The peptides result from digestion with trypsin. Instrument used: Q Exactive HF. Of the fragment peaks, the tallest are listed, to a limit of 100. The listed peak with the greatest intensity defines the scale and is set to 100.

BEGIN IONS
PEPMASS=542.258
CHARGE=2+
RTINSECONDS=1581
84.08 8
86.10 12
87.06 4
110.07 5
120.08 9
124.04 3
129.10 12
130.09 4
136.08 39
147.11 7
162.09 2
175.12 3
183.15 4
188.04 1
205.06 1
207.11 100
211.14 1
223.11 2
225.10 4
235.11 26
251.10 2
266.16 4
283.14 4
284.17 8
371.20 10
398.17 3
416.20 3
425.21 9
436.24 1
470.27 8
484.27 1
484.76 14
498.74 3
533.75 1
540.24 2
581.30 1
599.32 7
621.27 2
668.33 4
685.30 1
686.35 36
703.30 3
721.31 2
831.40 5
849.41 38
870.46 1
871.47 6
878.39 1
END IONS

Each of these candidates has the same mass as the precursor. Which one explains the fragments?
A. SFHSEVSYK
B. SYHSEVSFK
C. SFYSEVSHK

C, peptide SFYSEVSHK.

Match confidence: 99%
Fragment matches: K-NH3 immonium 84.08, H immonium 110.07, F immonium 120.08, y1-H2O 129.10, y1-NH3 130.09, Y immonium 136.08, y1 147.11, a2 207.11, int YS-CO 223.11, int SH 225.10, b2 235.11, int YS 251.10, y2-H2O 266.16, y2 284.17, y3 371.20, b3 398.17, y7-H2O^2+ 416.20, y7^2+ 425.21, y4 470.27, y8^2+ 498.74, prec-NH3^2+ 533.75, y5-H2O 581.30, y5 599.32, y6-H2O 668.33, y6 686.35, y7-H2O 831.40, y7 849.41